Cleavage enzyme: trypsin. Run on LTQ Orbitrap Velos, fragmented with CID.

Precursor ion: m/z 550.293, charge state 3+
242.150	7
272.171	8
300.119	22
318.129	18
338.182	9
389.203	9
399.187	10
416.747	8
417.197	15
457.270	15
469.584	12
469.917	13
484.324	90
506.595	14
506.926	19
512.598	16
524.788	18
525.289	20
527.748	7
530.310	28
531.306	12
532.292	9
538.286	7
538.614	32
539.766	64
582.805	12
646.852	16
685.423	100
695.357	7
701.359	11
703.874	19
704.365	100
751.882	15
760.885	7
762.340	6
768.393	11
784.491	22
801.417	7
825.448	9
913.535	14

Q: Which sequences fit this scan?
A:
1. IQDKN(deam)RPSAAGVYTK: probable, 95%

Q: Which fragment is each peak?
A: 242.150 -> b2 | 512.598 -> y14^3+ | 525.289 -> y10^2+ | 582.805 -> y11^2+ | 646.852 -> y12^2+ | 695.357 -> y13-H2O^2+ | 701.359 -> b13^2+ | 704.365 -> y13^2+ | 751.882 -> b14^2+ | 768.393 -> y14^2+